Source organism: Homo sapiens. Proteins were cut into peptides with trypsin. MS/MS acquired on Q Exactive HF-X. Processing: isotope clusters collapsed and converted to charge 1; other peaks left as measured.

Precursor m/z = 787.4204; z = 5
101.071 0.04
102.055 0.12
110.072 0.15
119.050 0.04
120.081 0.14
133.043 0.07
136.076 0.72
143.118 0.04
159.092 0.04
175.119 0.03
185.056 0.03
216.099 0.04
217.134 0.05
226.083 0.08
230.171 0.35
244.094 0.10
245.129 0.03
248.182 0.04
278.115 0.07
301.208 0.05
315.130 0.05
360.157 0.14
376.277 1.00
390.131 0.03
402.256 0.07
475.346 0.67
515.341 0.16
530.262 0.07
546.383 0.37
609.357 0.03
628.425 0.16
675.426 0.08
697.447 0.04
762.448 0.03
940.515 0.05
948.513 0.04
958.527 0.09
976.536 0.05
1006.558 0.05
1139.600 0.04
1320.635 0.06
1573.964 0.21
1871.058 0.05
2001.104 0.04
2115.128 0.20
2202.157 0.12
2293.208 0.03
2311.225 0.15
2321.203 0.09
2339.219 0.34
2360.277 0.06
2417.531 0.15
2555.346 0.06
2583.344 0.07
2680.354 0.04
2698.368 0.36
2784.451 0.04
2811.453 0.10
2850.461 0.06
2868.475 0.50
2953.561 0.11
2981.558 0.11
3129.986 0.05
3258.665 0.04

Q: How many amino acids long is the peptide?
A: Number of residues: 28.

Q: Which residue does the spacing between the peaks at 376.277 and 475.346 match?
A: Subtraction gives 99.069, which matches the residue mass of valine (V) (99.068).

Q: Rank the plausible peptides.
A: [+229.1629]-ATILC[+57.0215]TSYVQFK[+229.1629]EDSHPFDLGLYNEAVK[+229.1629] (prob. 0.99)

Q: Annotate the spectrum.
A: 101.071 -> Q immonium; 102.055 -> E immonium; 110.072 -> H immonium; 120.081 -> F immonium; 133.043 -> C(cam) immonium; 136.076 -> Y immonium; 216.099 -> int. NE-CO; 217.134 -> int. PF-CO; 226.083 -> int. NE-H2O; 230.171 -> cleaved tag; 244.094 -> int. NE; 245.129 -> int. PF; 278.115 -> int. YN; 301.208 -> b1; 315.130 -> int. NEA; 360.157 -> int. PFD; 376.277 -> y1; 402.256 -> b2; 475.346 -> y2; 515.341 -> b3; 530.262 -> int. PFDLG; 546.383 -> y3; 609.357 -> y9-H2O++; 628.425 -> b4; 675.426 -> y4; 958.527 -> b7-H2O; 976.536 -> b7; 1139.600 -> b8; 1871.058 -> b12; 2115.128 -> b14; 2202.157 -> b15; 2311.225 -> a16; 2321.203 -> b16-H2O; 2339.219 -> b16; 2555.346 -> a18; 2583.344 -> b18; 2680.354 -> b19-H2O; 2698.368 -> b19; 2811.453 -> b20; 2850.461 -> b21-H2O; 2868.475 -> b21; 2953.561 -> a22; 2981.558 -> b22; 3258.665 -> b24

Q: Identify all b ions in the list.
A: b1, b2, b3, b4, b7, b8, b12, b14, b15, b16, b18, b19, b20, b21, b22 and b24.

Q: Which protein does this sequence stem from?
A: Replication protein A 14 kDa subunit (RPA3, P35244), residues 77 to 104.

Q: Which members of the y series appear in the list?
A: y1, y2, y3 and y4.